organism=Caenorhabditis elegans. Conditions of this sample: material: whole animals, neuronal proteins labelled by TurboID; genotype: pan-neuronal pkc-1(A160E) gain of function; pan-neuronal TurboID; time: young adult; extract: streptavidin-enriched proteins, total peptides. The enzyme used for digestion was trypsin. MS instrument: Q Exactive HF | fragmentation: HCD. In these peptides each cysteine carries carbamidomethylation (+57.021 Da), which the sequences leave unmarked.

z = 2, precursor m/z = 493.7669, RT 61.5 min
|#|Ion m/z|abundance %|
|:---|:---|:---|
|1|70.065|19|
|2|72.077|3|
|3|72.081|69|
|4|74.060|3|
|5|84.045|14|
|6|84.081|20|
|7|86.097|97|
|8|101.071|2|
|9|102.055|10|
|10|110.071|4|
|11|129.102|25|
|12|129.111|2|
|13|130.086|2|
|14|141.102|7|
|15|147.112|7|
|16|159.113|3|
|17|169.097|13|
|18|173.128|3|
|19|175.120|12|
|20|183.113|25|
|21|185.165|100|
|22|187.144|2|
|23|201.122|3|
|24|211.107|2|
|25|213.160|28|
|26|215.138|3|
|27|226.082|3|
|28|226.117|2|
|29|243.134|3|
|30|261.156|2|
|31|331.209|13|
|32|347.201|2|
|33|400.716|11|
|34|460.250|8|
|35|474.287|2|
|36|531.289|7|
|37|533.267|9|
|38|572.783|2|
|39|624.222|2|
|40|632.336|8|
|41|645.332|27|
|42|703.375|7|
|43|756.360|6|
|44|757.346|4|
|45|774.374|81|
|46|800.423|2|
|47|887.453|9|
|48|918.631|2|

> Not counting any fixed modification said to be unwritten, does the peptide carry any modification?
No, nothing to report.

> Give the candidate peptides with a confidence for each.
VIENAEGVR 0.99

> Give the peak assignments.
185.165 a2, 86.097 Imm-L/I, 774.374 y7, 72.081 Imm-V, 213.160 b2, 645.332 y6, 84.045 Imm-E-H2O, 331.209 y3, 175.120 y1, 102.055 Imm-E, 887.453 y8, 460.250 y4, 531.289 y5, 756.360 y7-H2O, 757.346 y7-NH3, 215.138 internal-IE-CO, 243.134 internal-IE
Likely also present: VSPAVADATR (2+, m/z 493.77): 347.201 y3, 533.267 y5, 632.336 y6, 703.375 y7, 800.423 y8